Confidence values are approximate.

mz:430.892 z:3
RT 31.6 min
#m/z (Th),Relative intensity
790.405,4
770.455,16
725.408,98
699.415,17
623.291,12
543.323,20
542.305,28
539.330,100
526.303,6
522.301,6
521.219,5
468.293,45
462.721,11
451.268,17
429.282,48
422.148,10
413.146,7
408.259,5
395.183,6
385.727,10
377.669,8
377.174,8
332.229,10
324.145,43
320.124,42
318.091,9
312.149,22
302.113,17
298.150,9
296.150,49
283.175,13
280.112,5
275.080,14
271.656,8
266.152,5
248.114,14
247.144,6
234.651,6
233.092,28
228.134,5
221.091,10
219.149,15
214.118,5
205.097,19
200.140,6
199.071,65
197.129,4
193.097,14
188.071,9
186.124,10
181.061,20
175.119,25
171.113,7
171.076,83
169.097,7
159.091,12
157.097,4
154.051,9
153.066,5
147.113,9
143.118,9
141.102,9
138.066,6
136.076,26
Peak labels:
y3: 429.282
y4: 543.323
y6: 699.415
y7: 770.455
b2: 275.080
b3: 422.148
y2: 332.229
y7^2+: 385.727
y1: 147.113
y4-NH3: 526.303
b4: 521.219
Possible identities:
- NC(cam)FVAGVNPK(cam)K (0.35)
Precursor neutral mass: 1289.654 Da

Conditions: Sample: Cupriavidus metallidurans CH34. Experimental condition: medium: Tris-buffered mineral salt medium with sodium gluconate. Peptides were generated by digestion with trypsin. Instrument: Orbitrap Exploris 480 (fragmentation by HCD).